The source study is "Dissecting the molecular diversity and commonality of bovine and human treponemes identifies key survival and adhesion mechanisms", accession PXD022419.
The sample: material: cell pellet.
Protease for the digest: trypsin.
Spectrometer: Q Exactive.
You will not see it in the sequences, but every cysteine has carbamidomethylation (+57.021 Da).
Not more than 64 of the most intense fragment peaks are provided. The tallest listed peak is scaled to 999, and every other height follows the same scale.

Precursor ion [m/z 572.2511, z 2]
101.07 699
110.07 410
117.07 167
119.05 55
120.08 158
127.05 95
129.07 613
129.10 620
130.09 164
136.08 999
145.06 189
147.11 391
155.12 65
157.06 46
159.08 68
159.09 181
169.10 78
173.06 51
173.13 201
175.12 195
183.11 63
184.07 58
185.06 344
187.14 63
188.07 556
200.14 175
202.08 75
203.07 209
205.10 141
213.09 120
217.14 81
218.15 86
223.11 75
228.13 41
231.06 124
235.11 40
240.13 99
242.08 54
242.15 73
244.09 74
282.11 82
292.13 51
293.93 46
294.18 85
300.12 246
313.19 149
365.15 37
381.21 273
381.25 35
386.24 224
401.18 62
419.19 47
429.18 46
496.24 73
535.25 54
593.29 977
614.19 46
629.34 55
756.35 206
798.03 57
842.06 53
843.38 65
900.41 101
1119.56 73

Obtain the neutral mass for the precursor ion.
It comes to 1142.488 Da, via (m/z − 1.00728) × 2.

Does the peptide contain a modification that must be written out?
Negative.

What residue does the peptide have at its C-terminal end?
Lysine, K.

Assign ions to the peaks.
147.11: y1; 294.18: y2; 381.21: y3; 496.24: y4; 593.29: y5; 843.38: y7; 900.41: y8; 129.07: b2; 244.09: b3; 129.10: y1-18; 130.09: y1-17; 101.07: a2; 117.07: int GS-28; 127.05: int GS-18; 145.06: int GS; 173.06: int DG; 185.06: int DS-18; 203.07: int DS; 213.09: int PD; 235.11: int SF; 282.11: int PDS-18; 300.12: int PDS; 120.08: F immonium; 136.08: Y immonium

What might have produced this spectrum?
GADGSYPDSFK, probability 0.99

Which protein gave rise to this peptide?
Lipoprotein (HMPREF9195_00447, A0AA87NRS3, Treponema medium), residues 302 to 312.

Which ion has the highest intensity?
Ion Y immonium is the peak at m/z 136.08: the immonium ion of tyrosine.

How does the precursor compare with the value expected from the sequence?
The theoretical m/z is 572.2513, which gives an error of -0.3 ppm.